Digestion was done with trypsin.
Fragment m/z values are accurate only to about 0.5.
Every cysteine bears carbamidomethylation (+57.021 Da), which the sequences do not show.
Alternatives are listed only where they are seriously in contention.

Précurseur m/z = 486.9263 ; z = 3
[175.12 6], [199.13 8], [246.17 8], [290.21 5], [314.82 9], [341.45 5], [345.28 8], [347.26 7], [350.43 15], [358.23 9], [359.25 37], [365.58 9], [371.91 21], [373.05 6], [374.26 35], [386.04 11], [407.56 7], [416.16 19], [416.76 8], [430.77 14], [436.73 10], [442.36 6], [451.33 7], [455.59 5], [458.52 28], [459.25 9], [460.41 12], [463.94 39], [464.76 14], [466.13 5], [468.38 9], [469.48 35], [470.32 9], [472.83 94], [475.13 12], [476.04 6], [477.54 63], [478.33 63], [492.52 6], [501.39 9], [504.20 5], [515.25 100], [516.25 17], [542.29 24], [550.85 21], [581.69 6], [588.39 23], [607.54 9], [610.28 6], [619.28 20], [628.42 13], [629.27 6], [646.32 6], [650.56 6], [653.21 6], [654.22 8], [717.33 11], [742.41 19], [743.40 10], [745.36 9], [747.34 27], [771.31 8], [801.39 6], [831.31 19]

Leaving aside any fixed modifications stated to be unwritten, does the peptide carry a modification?
No, there is none to report.

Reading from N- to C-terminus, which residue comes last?
R = arginine.

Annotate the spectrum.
{"y1 +R": 175.12, "y2 +A": 246.17, "y3 +I": 359.25, "y5 +GV": 515.25, "y6 +I": 628.42, "y7 +N": 742.41, "y7^2+": 371.91, "b7": 646.32, "b8 +A": 717.33, "b9 +N": 831.31, "b9^2+": 416.16, "b10^2+ +I": 472.83, "b11^2+ +G": 501.39, "b12^2+ +V": 550.85, "b13^2+ +I": 607.54, "b10-H2O^2+": 463.94, "y6^2+ or b7-H2O^2+": 314.82, "y5 M+1": 516.25, "y7 M+1": 743.40}

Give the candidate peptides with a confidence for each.
SGDKGNSANIGVIAR
Probability correct: 99%

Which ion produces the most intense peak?
The m/z 515.25 peak is y5, meaning the last 5 residues (GVIAR), charge 1+.

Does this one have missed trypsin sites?
1 left uncut: after K4.

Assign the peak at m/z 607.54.
Assignment for m/z 607.54: b13^2+, i.e. the first 13 residues (SGDKGNSANIGVI), charge 2+.

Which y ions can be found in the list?
y1, y2, y3, y5, y6 and y7.